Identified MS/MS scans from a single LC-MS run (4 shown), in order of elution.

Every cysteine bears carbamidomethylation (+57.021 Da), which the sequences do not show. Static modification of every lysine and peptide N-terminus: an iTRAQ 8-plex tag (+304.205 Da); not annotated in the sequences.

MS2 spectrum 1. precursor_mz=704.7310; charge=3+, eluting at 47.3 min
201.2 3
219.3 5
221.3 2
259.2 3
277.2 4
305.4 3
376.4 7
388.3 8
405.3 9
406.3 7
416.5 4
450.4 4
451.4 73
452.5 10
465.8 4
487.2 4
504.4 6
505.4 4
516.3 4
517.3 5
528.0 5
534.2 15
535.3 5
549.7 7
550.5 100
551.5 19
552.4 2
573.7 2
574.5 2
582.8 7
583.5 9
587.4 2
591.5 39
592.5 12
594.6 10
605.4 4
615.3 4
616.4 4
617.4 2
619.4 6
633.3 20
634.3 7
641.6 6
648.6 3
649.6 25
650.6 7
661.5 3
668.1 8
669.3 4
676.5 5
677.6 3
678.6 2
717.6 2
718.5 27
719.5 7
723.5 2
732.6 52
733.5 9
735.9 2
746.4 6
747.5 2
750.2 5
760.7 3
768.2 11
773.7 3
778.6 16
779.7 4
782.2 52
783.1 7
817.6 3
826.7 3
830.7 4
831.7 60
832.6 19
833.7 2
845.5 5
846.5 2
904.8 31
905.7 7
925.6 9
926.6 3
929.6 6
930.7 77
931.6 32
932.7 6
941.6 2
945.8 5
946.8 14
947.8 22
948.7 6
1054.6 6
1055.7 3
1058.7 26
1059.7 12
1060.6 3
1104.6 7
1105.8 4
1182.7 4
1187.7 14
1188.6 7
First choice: AQDVLVQEM(ox)EVVK
Assignment confidence: 0.99
PTMs: oxidation on M9
Elemental formula: C78[13C]14H158N22[15N]2O29S
Cleavages seen: 11 of 12
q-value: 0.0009
What each peak is: 376.4 -> b1; 451.4 -> y1; 452.5 -> y1 M+1; 504.4 -> b2; 528.0 -> y6^2; 550.5 -> y2; 551.5 -> y2 M+1; 591.5 -> a3; 594.6 -> b8^2; 619.4 -> b3; 649.6 -> y3; 650.6 -> y3 M+1; 668.1 -> b9^2; 718.5 -> b4; 719.5 -> b4 M+1; 732.6 -> b10^2; 778.6 -> y4; 779.7 -> y4 M+1; 782.2 -> b11^2; 831.7 -> b12^2 or b5; 925.6 -> y5; 926.6 -> y5 M+1; 930.7 -> b6; 931.6 -> b6 M+1; 1054.6 -> y6; 1055.7 -> y6 M+1; 1058.7 -> b7; 1059.7 -> b7 M+1; 1182.7 -> y7; 1187.7 -> b8; 1188.6 -> b8 M+1

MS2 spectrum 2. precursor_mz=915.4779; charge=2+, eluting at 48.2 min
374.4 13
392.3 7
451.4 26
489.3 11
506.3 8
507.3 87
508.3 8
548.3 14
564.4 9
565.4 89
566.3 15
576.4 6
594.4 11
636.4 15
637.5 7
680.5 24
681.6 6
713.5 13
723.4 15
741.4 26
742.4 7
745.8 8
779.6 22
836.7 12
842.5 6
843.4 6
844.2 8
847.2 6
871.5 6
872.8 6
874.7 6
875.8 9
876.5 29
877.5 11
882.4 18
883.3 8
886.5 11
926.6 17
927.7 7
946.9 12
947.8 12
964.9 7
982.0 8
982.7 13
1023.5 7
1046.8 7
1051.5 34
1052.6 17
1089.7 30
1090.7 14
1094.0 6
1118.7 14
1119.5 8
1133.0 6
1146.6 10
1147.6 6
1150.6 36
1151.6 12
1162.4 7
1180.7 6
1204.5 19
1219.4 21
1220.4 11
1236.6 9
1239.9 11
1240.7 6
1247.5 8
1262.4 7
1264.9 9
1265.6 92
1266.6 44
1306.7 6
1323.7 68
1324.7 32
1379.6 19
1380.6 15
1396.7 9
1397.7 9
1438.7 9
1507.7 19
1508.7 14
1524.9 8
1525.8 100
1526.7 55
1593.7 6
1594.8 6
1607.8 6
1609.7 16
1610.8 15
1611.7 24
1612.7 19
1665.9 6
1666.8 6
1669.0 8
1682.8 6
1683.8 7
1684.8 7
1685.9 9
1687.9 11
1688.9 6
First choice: SDSFYFVDNK
Assignment confidence: 0.99
PTMs: only the fixed ones
Elemental formula: C70[13C]14H124N18[15N]2O25
Cleavages seen: 9 of 9
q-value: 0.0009
What each peak is: 392.3 -> b1; 451.4 -> y1; 489.3 -> b2-H2O; 507.3 -> b2; 508.3 -> b2 M+1; 548.3 -> y2-NH3; 565.4 -> y2; 576.4 -> b3-H2O; 594.4 -> b3; 680.5 -> y3; 681.6 -> y3 M+1; 713.5 -> a4; 723.4 -> b4-H2O; 741.4 -> b4; 742.4 -> b4 M+1; 779.6 -> y4; 876.5 -> a5; 886.5 -> b5-H2O; 926.6 -> y5; 927.7 -> y5 M+1; 1023.5 -> a6; 1051.5 -> b6; 1052.6 -> b6 M+1; 1089.7 -> y6; 1090.7 -> y6 M+1; 1150.6 -> b7; 1151.6 -> b7 M+1; 1236.6 -> y7; 1265.6 -> b8; 1266.6 -> b8 M+1; 1306.7 -> y8-NH3; 1323.7 -> y8; 1324.7 -> y8 M+1; 1379.6 -> b9; 1380.6 -> b9 M+1; 1438.7 -> y9

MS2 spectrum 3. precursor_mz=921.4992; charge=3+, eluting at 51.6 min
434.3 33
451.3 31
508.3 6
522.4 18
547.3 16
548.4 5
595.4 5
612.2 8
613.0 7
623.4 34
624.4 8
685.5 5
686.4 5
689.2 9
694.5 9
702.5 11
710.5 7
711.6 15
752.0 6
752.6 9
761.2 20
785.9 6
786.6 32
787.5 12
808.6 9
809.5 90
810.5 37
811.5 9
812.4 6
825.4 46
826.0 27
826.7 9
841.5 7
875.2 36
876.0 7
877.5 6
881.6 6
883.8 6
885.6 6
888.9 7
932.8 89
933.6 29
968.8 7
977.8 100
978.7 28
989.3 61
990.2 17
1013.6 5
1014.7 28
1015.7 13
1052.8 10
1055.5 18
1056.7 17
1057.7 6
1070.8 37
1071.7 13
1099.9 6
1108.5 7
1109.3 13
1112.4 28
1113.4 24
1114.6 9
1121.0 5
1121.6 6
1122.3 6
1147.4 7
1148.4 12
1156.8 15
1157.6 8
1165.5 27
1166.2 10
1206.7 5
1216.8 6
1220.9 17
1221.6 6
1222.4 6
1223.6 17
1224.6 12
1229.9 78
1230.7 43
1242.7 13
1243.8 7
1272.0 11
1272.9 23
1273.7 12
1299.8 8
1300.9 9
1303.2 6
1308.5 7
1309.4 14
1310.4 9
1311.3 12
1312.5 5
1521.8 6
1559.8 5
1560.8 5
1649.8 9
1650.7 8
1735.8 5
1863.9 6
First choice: EIFDSRGNPTVEVDLYTAK
Assignment confidence: 0.99
PTMs: only the fixed ones
Elemental formula: C109[13C]14H196N30[15N]2O39
Cleavages seen: 14 of 18
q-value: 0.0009
What each peak is: 434.3 -> b1; 451.3 -> y1; 522.4 -> y2; 547.3 -> b2; 548.4 -> b2 M+1; 623.4 -> y3; 624.4 -> y3 M+1; 694.5 -> b3; 702.5 -> b10-H2O^2; 711.6 -> b10^2; 752.0 -> b11-H2O^2; 761.2 -> b11^2; 786.6 -> y4; 787.5 -> y4 M+1; 809.5 -> b4; 810.5 -> b4 M+1; 825.4 -> b12^2; 875.2 -> b13^2; 881.6 -> y5-H2O; 932.8 -> b14^2; 977.8 -> y15^2; 989.3 -> b15^2; 1014.7 -> y6; 1015.7 -> y6 M+1; 1070.8 -> b16^2; 1108.5 -> y17^2; 1165.5 -> y18^2; 1206.7 -> b8-NH3; 1223.6 -> b8; 1224.6 -> b8 M+1; 1242.7 -> y8; 1243.8 -> y8 M+1; 1649.8 -> b12; 1650.7 -> b12 M+1; 1863.9 -> b14

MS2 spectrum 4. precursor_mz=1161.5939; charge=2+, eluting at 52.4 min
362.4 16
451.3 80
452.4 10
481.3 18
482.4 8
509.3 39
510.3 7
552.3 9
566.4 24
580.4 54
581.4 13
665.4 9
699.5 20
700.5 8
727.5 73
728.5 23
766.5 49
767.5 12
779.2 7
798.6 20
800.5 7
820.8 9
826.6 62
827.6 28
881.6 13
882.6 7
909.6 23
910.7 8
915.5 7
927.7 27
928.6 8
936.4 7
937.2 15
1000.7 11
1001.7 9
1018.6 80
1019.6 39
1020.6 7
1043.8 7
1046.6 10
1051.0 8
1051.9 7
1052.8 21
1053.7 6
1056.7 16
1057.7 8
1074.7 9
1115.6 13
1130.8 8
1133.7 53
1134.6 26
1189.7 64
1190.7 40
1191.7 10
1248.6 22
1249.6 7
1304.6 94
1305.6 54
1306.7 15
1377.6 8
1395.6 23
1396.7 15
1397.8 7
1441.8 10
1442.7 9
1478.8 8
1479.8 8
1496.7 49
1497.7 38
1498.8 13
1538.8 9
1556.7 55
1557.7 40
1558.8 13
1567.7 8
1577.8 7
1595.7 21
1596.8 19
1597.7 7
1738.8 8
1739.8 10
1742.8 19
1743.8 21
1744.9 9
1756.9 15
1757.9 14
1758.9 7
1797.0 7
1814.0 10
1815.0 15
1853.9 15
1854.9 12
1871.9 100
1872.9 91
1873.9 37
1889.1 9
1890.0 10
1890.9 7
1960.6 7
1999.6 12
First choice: GFAFVTFDDHDTVDK
Assignment confidence: 0.99
PTMs: only the fixed ones
Elemental formula: C92[13C]14H156N24[15N]2O32
Cleavages seen: 14 of 14
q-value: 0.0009
What each peak is: 362.4 -> b1; 451.3 -> y1; 452.4 -> y1 M+1; 481.3 -> a2; 509.3 -> b2; 510.3 -> b2 M+1; 552.3 -> a3; 566.4 -> y2; 580.4 -> b3; 581.4 -> b3 M+1; 665.4 -> y3; 699.5 -> a4; 727.5 -> b4; 728.5 -> b4 M+1; 766.5 -> y4; 767.5 -> y4 M+1; 798.6 -> y11^2 or a5; 826.6 -> b5; 827.6 -> b5 M+1; 881.6 -> y5; 882.6 -> y5 M+1; 909.6 -> b6-H2O; 910.7 -> b6-H2O M+1; 927.7 -> b6; 928.6 -> b6 M+1; 936.4 -> b14^2; 1018.6 -> y6; 1019.6 -> y6 M+1; 1056.7 -> b7-H2O; 1057.7 -> b7-H2O M+1; 1074.7 -> b7; 1115.6 -> y7-H2O; 1133.7 -> y7; 1134.6 -> y7 M+1; 1189.7 -> b8; 1190.7 -> b8 M+1; 1248.6 -> y8; 1249.6 -> y8 M+1; 1304.6 -> b9; 1305.6 -> b9 M+1; 1377.6 -> y9-H2O; 1395.6 -> y9; 1396.7 -> y9 M+1; 1441.8 -> b10; 1442.7 -> b10 M+1; 1478.8 -> y10-H2O; 1479.8 -> y10-NH3; 1496.7 -> y10; 1497.7 -> y10 M+1; 1538.8 -> b11-H2O; 1556.7 -> b11; 1557.7 -> b11 M+1; 1577.8 -> y11-H2O; 1595.7 -> y11; 1596.8 -> y11 M+1; 1738.8 -> b13-H2O; 1742.8 -> y12; 1743.8 -> y12 M+1; 1756.9 -> b13; 1757.9 -> b13 M+1; 1797.0 -> y13-NH3; 1814.0 -> y13; 1853.9 -> b14-H2O; 1854.9 -> b14-H2O M+1; 1871.9 -> b14; 1872.9 -> b14 M+1

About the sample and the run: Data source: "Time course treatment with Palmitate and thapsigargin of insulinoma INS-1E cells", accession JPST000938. This sample is of Rattus rattus origin. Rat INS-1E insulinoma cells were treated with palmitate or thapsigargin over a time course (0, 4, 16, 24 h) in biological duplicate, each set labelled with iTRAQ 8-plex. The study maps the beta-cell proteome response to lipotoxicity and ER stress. Recorded for this sample: material: INS-1E insulinoma cells; strain: INS-1E. Digest: trypsin. Which instrument and fragmentation? LTQ Orbitrap Velos and CID. The fragment scans are low resolution (about ±0.5 m/z).